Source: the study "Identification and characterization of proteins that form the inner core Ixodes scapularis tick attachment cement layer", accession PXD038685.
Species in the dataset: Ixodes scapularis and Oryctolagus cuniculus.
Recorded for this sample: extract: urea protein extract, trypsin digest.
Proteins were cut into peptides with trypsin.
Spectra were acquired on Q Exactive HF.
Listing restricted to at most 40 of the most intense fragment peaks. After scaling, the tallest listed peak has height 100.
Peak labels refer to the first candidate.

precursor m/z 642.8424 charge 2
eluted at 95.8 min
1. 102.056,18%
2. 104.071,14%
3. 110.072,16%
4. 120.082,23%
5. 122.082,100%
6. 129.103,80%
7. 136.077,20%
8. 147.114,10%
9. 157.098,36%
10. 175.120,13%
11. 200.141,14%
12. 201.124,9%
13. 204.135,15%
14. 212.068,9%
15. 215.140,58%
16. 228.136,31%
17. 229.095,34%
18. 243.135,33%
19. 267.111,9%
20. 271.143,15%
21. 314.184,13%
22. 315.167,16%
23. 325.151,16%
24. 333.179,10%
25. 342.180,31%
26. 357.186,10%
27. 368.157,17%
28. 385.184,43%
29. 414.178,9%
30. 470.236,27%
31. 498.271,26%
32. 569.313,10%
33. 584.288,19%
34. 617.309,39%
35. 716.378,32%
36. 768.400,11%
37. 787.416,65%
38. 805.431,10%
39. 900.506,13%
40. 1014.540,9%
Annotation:
y1+ +K: 147.114
y2+ +G: 204.135
y3+ +E: 333.179
y4+ +H: 470.236
y5+ +F: 617.309
y6+ +V: 716.378
y7+ +A: 787.416
y8+ +L: 900.506
y9+ +N: 1014.540
b1+ +[Carbamyl]-L: 157.098
b2+ +N: 271.143
b3+ +N: 385.184
b4+ +L: 498.271
b5+ +A: 569.313
y3-H2O+: 315.167
b3-NH3+: 368.157
a1+: 129.103
a3+: 357.186
int NL-CO: 200.141
int NL: 228.136
int NN: 229.095
int HE: 267.111
int NNL: 342.180
int FHE: 414.178
immonium E: 102.056
immonium H: 110.072
immonium F: 120.082
Leading candidate: [Carbamyl]-LNNLAVFHEGK (probable)
Molecular formula: C57H89N17O17
Precursor mass error: +6.2 ppm
Share of listed intensity explained: 67%
Backbone bonds with an ion: 10 of 10
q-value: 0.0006
Precursor neutral mass: 1283.670 Da